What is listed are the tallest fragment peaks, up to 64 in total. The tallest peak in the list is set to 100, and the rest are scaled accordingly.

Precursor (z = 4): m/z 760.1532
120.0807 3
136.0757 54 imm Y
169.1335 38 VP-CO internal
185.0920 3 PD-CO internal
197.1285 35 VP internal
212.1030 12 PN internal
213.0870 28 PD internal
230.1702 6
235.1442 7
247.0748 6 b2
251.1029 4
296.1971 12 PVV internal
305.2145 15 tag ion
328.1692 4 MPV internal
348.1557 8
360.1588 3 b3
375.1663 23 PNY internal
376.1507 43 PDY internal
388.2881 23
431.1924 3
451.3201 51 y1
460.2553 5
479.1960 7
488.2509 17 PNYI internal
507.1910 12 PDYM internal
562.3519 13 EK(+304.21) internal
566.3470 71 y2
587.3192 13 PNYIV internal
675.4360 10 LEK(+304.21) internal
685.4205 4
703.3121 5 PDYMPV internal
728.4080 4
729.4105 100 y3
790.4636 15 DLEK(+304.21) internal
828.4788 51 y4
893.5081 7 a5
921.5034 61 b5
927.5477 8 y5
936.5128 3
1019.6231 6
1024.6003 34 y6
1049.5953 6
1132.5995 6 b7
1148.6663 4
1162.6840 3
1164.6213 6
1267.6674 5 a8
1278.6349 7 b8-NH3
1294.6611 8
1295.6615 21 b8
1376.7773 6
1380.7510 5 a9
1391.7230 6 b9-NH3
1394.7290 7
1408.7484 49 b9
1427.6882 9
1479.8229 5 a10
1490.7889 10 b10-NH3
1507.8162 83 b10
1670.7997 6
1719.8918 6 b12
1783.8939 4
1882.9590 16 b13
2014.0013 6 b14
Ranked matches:
  MDLEK(+304.21)PNYIVPDYMPVVYDK(+304.21), firm, 99%
Monoisotopic mass: 3036.5837 Da; Share of listed intensity explained: 87%; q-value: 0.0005

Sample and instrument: Source species: Rattus norvegicus. Sample conditions: material: hippocampus; time: young adult (8 weeks old at start); tmt mix: ethanol gavage and water gavage rats; fraction: 1. The proteins underwent trypsin digestion. Mass spectrometer: Q Exactive HF.